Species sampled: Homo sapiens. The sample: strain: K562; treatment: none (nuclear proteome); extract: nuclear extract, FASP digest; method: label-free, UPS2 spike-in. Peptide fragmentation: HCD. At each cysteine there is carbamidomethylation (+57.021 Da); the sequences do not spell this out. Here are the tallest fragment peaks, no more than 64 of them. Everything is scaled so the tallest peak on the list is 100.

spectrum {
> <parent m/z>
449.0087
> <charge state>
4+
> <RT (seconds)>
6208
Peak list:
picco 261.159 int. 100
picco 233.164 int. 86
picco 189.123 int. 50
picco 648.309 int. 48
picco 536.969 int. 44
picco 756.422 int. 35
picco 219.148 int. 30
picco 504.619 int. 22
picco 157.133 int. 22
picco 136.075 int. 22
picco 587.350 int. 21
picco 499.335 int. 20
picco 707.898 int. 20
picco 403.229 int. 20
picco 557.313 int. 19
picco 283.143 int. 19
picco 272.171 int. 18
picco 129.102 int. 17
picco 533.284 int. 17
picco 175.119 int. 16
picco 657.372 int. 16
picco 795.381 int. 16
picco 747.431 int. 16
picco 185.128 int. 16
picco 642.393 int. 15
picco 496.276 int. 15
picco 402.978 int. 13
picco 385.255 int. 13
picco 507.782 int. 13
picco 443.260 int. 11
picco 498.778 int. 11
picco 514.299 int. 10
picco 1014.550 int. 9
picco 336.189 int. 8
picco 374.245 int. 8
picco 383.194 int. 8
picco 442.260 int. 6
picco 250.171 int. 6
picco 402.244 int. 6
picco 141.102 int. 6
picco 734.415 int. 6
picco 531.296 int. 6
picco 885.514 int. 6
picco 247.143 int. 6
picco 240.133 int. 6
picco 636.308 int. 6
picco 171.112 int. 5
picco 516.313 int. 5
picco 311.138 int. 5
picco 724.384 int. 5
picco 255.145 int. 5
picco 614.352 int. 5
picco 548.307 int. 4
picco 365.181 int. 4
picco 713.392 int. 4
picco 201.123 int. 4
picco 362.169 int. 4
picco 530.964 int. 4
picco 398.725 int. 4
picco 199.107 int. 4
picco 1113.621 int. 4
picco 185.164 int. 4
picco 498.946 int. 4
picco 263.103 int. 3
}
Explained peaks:
| m/z | ion |
|---|---|
| 175.119 | y1 |
| 272.171 | y2 |
| 385.255 | y3 |
| 514.299 | y4 |
| 642.393 | y5 |
| 885.514 | y7 |
| 443.260 | y7^2 |
| 1014.550 | y8 |
| 507.782 | y8^2 |
| 1113.621 | y9 |
| 557.313 | y9^2 |
| 657.372 | y11^2 |
| 707.898 | y12^2 |
| 756.422 | y13^2 |
| 504.619 | y13^3 |
| 536.969 | y14^3 |
| 402.978 | y14^4 |
| 185.128 | b2 |
| 255.145 | y2-17 |
| 498.778 | y8-18^2 |
| 548.307 | y9-18^2 |
| 157.133 | a2 |
| 383.194 | PPTS internal |
| 496.276 | PPTSL internal |
| 403.229 | y14^4 M+1 |
Rank 1: IAPPTSLVEKDKELPR 99%
Elemental formula: C80H137N21O25 | Intensity explained: 39% | Cleavages seen: 12 of 15 | Protein: Splicing factor 45 (RBM17, Q96I25) | Location: 175-190 | Residues the ladder does not order: I1-A2, S6-L7, K10-D11